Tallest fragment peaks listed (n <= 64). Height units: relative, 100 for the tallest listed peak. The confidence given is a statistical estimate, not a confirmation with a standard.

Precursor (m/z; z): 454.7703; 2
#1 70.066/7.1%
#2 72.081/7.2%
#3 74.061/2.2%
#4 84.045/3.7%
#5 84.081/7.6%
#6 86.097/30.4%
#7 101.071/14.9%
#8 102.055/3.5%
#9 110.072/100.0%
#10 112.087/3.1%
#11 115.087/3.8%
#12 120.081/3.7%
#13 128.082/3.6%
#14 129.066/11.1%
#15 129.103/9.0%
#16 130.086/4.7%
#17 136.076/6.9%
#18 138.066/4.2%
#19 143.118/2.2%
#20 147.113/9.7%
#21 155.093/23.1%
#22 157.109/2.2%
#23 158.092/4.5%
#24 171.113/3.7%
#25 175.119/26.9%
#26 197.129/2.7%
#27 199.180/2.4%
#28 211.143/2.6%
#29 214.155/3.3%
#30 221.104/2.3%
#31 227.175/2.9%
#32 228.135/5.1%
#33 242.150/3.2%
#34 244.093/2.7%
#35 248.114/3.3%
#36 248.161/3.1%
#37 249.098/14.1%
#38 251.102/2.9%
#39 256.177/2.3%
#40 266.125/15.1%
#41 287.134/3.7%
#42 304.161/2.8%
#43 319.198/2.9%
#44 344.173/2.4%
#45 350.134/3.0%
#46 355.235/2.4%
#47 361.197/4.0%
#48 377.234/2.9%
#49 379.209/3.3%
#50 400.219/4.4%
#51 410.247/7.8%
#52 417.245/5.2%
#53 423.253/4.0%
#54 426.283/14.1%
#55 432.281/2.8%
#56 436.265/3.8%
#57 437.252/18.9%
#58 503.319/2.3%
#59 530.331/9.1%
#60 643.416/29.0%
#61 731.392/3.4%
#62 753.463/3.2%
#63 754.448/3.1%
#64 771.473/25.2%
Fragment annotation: immonium H = 110.072 | immonium L/I = 86.097 | y_5 = 643.416 | y_1 = 175.119 | y_6 = 771.473 | b_2 = 266.125 | immonium Q = 101.071 | b_2-NH3 = 249.098 | y_4 = 530.331 | y_3 = 417.245 | y_1-NH3 = 158.092 | y_3-NH3 = 400.219 | b_3-H2O = 361.197 | immonium E-H2O = 84.045 | y_2-NH3 = 287.134 | immonium E = 102.055 | b_2-H2O = 248.114 | internal-QL-CO = 214.155 | b_3 = 379.209 | internal-QL = 242.150 | y_6-H2O = 753.463 | y_6-NH3 = 754.448 | immonium R-NH3 = 112.087 | internal-LI = 227.175 | y_6-H2O++ = 377.234 | y_2 = 304.161 | internal-LI-CO = 199.180 | internal-QLI = 355.235 | y_1-H2O = 157.109
ID: HQLILER, probability 99%
Modifications: none | Elemental formula: C40H69N13O11 | Explained intensity: 63% | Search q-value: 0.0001 | Measured neutral mass: 907.526 Da | Residues the ladder does not order: none

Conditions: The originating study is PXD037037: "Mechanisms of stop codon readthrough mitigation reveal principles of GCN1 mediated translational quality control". Organisms in this study: Caenorhabditis elegans and Homo sapiens. Proteolysis was carried out with trypsin. Which instrument and fragmentation? Q Exactive HF and HCD.